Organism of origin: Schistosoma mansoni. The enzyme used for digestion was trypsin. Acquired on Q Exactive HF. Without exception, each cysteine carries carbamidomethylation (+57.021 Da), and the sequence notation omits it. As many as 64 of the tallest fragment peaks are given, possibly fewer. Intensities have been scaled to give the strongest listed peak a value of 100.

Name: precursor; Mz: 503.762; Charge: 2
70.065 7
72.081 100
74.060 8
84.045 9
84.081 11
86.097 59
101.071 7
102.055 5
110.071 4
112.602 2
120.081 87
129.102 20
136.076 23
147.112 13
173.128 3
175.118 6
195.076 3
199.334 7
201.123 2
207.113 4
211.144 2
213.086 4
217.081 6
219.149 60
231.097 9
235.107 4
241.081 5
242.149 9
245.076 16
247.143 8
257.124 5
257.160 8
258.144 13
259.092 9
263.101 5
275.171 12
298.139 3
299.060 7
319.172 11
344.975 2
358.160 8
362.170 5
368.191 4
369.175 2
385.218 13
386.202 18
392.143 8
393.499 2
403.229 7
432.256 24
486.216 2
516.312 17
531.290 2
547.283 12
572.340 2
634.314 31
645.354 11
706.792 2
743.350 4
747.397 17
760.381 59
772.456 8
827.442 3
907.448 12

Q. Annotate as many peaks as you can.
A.
72.081  imm V
84.045  imm E-H2O
84.081  imm K-NH3
86.097  imm L/I
101.071  imm Q
102.055  imm E
120.081  imm F
129.102  y1-H2O
147.112  y1
217.081  int. DE-CO
219.149  a2
235.107  int. FD-CO
242.149  int. IQ
245.076  int. DE
247.143  b2
257.124  int. QQ
257.160  y2-H2O
258.144  y2-NH3
263.101  int. FD
275.171  y2
358.160  int. DEI
362.170  b3
385.218  y3-H2O
386.202  y3-NH3
392.143  int. FDE
403.229  y3
486.216  int. DEIQ
516.312  y4
645.354  y5
743.350  y6-NH3
760.381  y6
907.448  y7

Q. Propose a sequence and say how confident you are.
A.
  VFDEIQQK | 99%

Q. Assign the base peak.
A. The m/z 72.081 peak is imm V, meaning the immonium ion of valine.